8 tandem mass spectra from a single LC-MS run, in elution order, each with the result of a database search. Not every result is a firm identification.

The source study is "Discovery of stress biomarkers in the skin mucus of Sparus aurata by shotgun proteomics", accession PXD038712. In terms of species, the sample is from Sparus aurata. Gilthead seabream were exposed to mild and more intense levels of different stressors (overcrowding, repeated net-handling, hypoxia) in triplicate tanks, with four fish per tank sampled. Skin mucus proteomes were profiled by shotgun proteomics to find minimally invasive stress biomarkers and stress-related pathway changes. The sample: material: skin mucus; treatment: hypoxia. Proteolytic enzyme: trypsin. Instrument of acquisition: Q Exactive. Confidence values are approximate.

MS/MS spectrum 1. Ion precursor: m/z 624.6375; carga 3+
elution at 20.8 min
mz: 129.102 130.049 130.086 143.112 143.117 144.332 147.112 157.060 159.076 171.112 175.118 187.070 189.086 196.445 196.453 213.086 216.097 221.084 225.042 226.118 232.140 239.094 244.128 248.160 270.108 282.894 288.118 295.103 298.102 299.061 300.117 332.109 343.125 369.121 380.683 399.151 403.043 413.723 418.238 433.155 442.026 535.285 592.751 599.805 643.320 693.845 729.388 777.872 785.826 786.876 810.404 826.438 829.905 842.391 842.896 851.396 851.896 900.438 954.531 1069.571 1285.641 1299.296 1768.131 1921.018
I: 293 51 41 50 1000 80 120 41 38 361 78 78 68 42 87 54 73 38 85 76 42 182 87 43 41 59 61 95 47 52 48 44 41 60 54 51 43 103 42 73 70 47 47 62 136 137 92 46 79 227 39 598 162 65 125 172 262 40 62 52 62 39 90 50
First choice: no peptide assigned

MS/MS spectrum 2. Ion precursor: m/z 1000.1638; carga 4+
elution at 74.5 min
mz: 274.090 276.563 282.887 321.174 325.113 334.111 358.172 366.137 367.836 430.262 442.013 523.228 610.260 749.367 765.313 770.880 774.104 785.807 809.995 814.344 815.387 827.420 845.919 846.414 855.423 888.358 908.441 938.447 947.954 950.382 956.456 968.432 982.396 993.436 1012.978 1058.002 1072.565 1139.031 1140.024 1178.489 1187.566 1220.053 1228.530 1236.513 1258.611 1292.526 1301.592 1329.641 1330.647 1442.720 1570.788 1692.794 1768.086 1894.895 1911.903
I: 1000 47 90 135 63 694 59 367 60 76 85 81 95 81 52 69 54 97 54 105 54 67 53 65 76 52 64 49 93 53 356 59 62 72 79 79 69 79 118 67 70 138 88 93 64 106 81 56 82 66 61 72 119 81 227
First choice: unassigned

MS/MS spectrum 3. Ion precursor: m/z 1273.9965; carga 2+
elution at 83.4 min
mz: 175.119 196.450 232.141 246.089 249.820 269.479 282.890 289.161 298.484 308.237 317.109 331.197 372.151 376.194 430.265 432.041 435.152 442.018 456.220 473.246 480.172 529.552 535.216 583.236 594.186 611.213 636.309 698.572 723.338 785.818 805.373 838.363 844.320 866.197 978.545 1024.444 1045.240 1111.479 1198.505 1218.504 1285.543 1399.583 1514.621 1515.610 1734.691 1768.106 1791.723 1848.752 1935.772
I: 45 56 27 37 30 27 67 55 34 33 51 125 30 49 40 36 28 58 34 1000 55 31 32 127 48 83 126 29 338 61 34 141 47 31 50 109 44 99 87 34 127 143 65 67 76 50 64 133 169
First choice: not identified

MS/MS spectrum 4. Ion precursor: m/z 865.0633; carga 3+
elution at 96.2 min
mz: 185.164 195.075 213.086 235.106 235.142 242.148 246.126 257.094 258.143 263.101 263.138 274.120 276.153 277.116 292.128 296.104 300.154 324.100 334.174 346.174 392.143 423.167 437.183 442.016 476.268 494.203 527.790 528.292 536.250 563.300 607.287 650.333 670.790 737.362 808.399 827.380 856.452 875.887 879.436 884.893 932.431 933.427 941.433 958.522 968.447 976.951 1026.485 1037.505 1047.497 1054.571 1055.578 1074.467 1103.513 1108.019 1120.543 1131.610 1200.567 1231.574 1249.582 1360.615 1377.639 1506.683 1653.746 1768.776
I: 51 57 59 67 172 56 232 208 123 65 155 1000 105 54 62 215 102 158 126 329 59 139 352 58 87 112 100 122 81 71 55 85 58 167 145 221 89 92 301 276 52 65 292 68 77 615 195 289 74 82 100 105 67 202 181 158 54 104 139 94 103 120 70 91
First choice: unknown

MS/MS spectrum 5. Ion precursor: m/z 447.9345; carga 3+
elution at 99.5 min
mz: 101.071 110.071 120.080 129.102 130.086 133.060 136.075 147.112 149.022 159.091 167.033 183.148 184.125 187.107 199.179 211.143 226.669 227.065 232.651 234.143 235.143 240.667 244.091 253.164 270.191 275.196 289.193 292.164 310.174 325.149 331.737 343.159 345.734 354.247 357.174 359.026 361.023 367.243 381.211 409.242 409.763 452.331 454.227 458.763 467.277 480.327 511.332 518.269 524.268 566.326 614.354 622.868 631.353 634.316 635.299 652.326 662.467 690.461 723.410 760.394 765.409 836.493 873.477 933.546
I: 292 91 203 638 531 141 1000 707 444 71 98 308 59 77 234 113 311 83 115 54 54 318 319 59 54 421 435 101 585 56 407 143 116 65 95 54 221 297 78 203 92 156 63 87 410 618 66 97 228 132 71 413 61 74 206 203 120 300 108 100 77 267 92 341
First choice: unidentified

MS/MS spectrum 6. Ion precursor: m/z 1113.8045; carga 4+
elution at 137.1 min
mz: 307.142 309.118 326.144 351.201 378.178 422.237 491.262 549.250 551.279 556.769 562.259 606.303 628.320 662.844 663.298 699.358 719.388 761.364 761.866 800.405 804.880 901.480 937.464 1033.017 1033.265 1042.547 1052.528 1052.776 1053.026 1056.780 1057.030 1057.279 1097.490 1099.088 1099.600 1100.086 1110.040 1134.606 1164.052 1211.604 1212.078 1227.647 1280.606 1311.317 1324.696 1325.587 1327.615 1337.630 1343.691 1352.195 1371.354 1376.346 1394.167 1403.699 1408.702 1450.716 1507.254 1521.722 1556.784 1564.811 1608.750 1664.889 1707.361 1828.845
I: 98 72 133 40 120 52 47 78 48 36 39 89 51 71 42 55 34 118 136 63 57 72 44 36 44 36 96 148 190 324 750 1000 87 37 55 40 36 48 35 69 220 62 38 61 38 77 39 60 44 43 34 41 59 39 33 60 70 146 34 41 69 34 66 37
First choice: none found

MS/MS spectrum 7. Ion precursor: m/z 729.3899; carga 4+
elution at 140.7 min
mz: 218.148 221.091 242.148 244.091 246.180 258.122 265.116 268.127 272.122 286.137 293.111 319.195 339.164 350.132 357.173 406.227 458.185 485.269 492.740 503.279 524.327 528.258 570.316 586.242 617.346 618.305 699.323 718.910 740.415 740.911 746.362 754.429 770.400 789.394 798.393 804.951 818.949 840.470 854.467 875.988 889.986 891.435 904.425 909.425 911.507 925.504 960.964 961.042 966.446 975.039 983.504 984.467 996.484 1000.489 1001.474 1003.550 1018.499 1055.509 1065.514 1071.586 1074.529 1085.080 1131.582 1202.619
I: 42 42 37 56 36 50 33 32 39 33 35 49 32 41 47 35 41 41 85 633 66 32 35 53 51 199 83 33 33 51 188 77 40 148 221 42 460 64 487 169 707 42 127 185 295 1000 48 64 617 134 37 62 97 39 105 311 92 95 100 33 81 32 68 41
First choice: unidentified

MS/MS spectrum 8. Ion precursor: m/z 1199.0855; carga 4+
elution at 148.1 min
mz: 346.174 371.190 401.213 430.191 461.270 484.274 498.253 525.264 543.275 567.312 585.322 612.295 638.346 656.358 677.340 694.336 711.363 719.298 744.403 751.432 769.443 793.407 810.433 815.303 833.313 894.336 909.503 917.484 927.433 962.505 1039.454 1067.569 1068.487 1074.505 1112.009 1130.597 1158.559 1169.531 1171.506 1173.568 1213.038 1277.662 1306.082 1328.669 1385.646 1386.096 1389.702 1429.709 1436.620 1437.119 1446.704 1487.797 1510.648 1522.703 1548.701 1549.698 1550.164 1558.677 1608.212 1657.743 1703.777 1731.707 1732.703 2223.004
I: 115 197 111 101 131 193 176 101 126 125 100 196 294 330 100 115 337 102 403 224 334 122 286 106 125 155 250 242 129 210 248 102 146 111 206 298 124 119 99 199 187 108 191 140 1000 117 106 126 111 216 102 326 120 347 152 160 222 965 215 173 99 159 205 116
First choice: no reliable match